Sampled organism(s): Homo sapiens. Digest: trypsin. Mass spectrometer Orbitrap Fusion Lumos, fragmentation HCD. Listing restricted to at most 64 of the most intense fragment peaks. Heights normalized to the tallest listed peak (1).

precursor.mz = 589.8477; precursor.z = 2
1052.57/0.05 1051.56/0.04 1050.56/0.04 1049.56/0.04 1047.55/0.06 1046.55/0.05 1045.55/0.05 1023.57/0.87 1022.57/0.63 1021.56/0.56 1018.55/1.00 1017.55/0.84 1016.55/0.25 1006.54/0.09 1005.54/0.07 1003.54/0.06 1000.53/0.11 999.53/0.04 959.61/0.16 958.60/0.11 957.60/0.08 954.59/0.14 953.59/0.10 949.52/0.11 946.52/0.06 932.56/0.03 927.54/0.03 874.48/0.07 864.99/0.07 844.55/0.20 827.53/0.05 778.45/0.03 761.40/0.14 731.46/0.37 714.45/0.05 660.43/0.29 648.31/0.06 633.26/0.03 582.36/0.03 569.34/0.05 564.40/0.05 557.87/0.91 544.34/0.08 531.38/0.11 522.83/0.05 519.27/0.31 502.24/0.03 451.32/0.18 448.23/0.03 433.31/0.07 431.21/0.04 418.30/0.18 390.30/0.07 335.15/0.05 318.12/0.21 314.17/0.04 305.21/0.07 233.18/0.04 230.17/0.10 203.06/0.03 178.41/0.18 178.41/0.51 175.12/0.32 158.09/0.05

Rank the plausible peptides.
(tmtpro)-LLEALC(cam)R, almost certain

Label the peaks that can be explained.
y1-NH3 (158.09), y1 (175.12), whole tag (305.21), int LEA (314.17), y2-NH3 (318.12), y2 (335.15), a1 (390.30), b1 (418.30), y3-NH3 (431.21), y3 (448.23), y4-NH3 (502.24), y4 (519.27), b2 (531.38), y5 (648.31), b3 (660.43), b4 (731.46), y6 (761.40), b5 (844.55)

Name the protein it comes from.
Fanconi anemia group E protein (FANCE, Q9HB96), residues 63 to 69.

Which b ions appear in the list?
b1, b2, b3, b4 and b5.